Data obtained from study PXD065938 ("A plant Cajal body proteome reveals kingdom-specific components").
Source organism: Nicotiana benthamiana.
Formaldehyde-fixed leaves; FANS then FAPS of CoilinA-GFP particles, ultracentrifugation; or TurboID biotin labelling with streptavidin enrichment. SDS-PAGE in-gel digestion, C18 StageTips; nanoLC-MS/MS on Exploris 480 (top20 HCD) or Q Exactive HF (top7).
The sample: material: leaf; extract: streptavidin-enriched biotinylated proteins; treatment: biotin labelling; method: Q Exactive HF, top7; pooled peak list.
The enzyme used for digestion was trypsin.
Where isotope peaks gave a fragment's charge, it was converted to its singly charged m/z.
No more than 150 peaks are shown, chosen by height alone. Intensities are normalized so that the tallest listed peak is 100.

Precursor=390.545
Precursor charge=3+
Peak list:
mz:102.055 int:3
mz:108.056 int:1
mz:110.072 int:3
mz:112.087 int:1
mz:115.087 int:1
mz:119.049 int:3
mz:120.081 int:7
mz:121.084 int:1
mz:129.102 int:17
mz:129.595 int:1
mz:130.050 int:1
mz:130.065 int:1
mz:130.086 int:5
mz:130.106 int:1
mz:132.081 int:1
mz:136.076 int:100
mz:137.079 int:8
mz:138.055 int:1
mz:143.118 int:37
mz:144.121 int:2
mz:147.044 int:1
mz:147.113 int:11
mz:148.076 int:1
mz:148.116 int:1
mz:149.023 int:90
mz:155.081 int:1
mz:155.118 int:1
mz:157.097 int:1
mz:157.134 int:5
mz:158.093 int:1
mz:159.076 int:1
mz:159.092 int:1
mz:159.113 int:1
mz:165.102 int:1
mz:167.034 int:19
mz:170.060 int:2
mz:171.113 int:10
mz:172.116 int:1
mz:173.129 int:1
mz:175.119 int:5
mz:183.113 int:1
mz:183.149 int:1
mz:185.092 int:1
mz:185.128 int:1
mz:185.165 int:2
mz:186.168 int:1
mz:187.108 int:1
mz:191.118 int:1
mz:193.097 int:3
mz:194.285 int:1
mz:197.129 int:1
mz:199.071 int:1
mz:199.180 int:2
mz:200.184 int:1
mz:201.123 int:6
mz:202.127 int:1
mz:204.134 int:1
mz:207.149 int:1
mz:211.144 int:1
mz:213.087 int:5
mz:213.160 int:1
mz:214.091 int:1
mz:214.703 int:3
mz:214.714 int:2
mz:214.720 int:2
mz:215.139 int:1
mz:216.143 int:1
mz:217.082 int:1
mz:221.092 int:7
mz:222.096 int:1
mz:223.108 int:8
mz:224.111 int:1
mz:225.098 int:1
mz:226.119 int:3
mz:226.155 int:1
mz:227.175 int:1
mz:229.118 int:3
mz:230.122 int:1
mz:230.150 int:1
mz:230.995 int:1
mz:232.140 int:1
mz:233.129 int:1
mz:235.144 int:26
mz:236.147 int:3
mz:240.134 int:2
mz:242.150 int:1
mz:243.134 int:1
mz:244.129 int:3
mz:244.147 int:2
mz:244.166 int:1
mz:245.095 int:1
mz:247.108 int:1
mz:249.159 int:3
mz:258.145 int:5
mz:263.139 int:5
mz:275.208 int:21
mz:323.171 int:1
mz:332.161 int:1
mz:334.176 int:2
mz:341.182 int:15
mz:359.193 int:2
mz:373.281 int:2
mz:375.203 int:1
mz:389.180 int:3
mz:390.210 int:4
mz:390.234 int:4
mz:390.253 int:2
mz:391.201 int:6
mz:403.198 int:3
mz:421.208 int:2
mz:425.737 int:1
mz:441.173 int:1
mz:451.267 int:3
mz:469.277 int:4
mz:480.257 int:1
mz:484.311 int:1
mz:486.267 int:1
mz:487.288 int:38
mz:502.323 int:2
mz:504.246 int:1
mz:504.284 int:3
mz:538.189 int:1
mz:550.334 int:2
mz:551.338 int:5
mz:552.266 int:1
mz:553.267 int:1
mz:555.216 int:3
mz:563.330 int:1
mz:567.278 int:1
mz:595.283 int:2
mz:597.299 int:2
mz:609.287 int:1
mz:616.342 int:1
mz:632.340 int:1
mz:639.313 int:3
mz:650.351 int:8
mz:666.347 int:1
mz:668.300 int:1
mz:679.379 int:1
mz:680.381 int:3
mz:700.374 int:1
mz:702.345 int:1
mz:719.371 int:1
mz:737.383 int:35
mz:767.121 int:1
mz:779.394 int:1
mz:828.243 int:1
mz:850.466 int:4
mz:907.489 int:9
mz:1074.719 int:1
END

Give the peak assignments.
147.113 = y1 +K, 275.208 = y2 +K, 487.288 = y4 +PD, 244.147 = y4^2+, 650.351 = y5 +Y, 737.383 = y6 +S, 850.466 = y7 +I, 425.737 = y7^2+, 907.489 = y8 +G, 263.139 = b2 +VY, 129.102 = y1-H2O, 130.086 = y1-NH3, 129.595 = y2-NH3^2+, 187.108 = y3-NH3^2+, 469.277 = y4-H2O, 632.340 = y5-H2O, 719.371 = y6-H2O, 235.144 = a2, 143.118 = internal-GI-CO, 171.113 = internal-GI, 173.129 = internal-IS-CO, 183.113 = internal-IS-H2O, 185.092 = internal-PD-CO, 193.097 = internal-YG-CO, 201.123 = internal-IS, 213.087 = internal-PD, 221.092 = internal-YG, 240.134 = internal-GIS-H2O, 244.129 = internal-DK, 258.145 = internal-GIS, 334.176 = internal-YGI, 341.182 = internal-PDK, 421.208 = internal-YGIS, 504.246 = internal-YPDK, 136.076 = imm. Y, 137.079 = imm. Y isotope, 144.121 = internal-GI-CO isotope, 148.116 = y1 isotope, 172.116 = internal-GI isotope, 202.127 = internal-IS isotope, 214.091 = internal-PD isotope, 222.096 = internal-YG isotope, 236.147 = a2 isotope

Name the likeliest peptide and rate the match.
  VYGISYPDKK (99%)

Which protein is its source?
threonine--tRNA ligase (LOC104241330, A0A1U7Y6Y6, Nicotiana sylvestris), residues 307 to 316 (other genes whose proteins hold it: 2).

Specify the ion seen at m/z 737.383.
mz=737.383; ion=y6; description=the last 6 residues (SYPDKK), charge 1+